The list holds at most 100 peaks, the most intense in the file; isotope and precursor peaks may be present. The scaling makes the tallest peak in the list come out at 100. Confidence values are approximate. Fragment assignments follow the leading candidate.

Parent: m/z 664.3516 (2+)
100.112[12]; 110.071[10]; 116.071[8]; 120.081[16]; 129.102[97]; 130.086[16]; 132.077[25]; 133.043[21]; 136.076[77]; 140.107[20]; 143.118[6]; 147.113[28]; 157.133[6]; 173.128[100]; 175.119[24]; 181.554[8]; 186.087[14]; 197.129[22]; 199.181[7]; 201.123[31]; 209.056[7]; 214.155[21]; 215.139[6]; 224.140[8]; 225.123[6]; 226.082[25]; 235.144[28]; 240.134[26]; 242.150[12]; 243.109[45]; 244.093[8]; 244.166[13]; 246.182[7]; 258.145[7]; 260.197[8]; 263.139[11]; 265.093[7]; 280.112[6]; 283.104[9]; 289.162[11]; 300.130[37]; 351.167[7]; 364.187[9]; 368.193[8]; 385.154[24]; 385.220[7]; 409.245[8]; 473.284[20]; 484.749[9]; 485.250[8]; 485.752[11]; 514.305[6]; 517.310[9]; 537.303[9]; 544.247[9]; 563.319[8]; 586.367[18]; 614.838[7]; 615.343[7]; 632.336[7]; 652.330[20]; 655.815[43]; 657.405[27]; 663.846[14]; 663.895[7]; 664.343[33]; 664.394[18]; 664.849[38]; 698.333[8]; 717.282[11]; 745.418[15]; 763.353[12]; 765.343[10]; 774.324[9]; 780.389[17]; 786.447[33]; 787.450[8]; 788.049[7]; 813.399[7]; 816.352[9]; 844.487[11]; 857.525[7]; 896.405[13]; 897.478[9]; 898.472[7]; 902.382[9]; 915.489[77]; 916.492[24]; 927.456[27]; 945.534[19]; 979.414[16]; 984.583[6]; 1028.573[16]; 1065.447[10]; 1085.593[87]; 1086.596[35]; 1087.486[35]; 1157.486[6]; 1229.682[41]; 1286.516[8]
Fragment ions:
175.119: y1+
289.162: y2+
473.284: y3+
586.367: y4+
657.405: y5+
786.447: y6+
915.489: y7+
1028.573: y8+
1085.593: y9+
243.109: b2+
300.130: b3+
897.478: y7-H2O+
226.082: b2-NH3+
283.104: b3-NH3+
787.450: y6+ isotope
916.492: y7+ isotope
1086.596: y9+ isotope
Likeliest peptide: NQGIEEALK[Propionyl]NR (prob. 0.90)
PTMs: propionylation on K9; Formula: C55H94N18O20; Monoisotopic mass: 1326.6892 Da; Error: -0.4 ppm; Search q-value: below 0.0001; Measured neutral mass: 1326.689 Da

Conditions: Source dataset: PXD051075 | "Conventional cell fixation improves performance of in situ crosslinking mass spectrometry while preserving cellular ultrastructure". Species in the dataset: Escherichia coli and Homo sapiens. The study tests whether pre-fixing cells with 4% formaldehyde, optionally followed by Triton X-100 permeabilization, preserves cell structure and improves in situ protein labeling and crosslinking for crosslinking mass spectrometry. These runs are monovalent NHS-ester labeling experiments in A549 lung carcinoma cells, comparing live cells with formaldehyde-fixed and fixed plus permeabilized cells, to measure the percent of the proteome labeled. Sample conditions: strain: A549; material: cells; treatment: 4% formaldehyde fixation; dose: 1 mM labeling reagent; time: 30 min labeling; medium: Ham's F-12K with 10% FBS. Protein digestion was performed with trypsin. The mass spectrometer used was Orbitrap Eclipse, with HCD as the fragmentation method.